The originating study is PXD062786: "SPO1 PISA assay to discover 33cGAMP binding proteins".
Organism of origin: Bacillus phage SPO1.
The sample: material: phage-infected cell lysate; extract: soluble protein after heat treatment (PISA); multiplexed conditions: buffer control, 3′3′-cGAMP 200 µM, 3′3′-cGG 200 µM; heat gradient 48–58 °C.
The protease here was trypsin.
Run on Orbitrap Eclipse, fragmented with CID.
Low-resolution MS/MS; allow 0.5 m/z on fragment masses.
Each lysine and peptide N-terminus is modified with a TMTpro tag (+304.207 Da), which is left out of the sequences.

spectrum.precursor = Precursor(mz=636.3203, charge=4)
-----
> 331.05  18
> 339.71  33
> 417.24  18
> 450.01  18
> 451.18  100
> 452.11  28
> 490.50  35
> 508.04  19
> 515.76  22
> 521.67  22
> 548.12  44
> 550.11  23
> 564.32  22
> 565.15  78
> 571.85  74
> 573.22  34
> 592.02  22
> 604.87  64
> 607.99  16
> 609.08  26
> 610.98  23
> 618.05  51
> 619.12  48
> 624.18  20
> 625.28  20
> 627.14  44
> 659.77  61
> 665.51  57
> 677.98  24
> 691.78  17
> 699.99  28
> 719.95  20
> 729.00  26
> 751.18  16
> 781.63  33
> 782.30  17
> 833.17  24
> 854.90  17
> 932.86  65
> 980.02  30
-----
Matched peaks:
y1	451.18
y2	565.15
y3	677.98
y3++	339.71
y10++	699.99
y11++	781.63
b3	604.87
b4	719.95
b5	833.17
b14++	932.86
b6 or b15-H2O++	980.02
y1 13C	452.11
Peptide: EGNDLFYEM[+15.9949]SDSGVINK [near certain, 99%]
Chemical formula: C98[13C]14H174N22[15N]4O38S
Monoisotopic mass: 2541.2554 Da
Bond coverage: 8 of 16
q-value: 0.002
Precursor neutral mass: 2541.252 Da